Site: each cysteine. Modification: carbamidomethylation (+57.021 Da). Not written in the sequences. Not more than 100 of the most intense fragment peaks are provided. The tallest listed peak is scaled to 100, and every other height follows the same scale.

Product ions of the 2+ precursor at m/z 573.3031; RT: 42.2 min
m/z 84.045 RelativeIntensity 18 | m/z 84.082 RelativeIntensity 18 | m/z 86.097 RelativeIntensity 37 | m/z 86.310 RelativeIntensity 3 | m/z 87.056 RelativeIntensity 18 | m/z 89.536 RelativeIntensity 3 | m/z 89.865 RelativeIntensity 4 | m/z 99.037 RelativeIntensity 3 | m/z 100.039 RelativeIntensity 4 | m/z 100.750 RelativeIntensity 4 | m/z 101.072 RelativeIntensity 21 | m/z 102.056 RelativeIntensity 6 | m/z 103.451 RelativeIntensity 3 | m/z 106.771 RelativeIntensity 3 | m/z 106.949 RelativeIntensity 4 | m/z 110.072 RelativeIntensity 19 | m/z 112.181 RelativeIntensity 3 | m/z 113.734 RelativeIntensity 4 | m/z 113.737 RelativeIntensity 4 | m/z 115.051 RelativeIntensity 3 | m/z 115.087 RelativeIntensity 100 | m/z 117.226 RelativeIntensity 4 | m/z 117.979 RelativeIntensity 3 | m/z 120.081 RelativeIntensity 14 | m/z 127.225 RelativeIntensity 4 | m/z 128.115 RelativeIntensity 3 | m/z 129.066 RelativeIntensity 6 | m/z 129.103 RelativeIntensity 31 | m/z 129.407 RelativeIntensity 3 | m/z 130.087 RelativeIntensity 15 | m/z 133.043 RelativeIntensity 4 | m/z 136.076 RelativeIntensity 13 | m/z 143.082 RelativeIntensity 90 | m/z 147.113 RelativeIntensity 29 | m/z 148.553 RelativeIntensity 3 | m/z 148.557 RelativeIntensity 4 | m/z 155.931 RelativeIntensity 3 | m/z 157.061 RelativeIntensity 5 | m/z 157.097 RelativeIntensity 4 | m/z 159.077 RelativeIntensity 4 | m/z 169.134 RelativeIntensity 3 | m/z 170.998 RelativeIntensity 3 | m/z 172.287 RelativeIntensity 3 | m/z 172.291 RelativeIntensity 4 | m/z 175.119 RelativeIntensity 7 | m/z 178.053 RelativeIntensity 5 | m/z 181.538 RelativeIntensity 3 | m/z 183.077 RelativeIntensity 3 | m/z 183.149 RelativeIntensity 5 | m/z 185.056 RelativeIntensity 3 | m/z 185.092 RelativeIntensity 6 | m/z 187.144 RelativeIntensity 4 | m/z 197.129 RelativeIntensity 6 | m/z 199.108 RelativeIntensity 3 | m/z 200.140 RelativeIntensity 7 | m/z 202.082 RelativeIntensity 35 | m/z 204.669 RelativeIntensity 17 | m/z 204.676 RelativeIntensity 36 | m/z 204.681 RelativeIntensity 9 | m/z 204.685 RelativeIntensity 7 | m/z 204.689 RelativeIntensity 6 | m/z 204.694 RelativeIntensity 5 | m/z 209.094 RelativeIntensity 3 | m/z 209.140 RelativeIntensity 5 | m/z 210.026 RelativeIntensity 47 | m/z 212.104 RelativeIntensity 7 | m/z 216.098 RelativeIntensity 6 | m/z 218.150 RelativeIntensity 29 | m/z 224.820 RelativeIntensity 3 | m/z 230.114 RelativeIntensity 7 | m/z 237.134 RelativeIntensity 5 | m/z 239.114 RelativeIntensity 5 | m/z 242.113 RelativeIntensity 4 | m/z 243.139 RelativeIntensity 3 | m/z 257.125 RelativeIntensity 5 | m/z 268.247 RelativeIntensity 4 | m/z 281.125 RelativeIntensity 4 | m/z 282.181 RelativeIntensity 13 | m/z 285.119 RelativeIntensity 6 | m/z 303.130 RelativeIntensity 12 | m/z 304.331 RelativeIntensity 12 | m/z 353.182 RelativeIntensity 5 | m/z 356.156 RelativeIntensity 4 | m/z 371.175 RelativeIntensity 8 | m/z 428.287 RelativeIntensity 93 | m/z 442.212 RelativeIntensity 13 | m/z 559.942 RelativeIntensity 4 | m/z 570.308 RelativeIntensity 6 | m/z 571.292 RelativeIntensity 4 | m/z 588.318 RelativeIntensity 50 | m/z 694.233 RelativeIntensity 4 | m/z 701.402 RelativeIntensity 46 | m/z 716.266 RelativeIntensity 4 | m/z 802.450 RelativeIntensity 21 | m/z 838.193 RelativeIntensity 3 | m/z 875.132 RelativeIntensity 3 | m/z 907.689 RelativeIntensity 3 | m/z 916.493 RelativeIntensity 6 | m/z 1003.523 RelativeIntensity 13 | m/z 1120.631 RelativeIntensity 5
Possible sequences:
1) AASNTICPLAK (99%)
Modifications: only the fixed ones | Chemical formula: C48H84N14O16S | Calculated mass: 1144.5910 Da | Intensity explained: 61% | Bond coverage: 8 of 10 | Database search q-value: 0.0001 | Observed mass: 1144.592 Da | Residues the ladder does not order: P8-L9
Ion assignments:
m/z 147.113: y1
m/z 218.150: y2
m/z 428.287: y4
m/z 588.318: y5
m/z 701.402: y6
m/z 802.450: y7
m/z 916.493: y8
m/z 1003.523: y9
m/z 143.082: b2
m/z 230.114: b3
m/z 129.103: y1-H2O
m/z 130.087: y1-NH3
m/z 200.140: y2-H2O
m/z 571.292: y5-NH3
m/z 212.104: b3-H2O
m/z 115.087: a2
m/z 159.077: int AS
m/z 202.082: int SN
m/z 216.098: int NT
m/z 282.181: int PLA
m/z 285.119: int SNT-H2O
m/z 303.130: int SNT
m/z 371.175: int ICP
m/z 442.212: int CPLA
m/z 84.082: Imm-K-NH3
m/z 86.097: Imm-L/I
m/z 87.056: Imm-N
m/z 133.043: Imm-C(cam)

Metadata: The peptides come from proteins digested with trypsin. Which instrument? Q Exactive.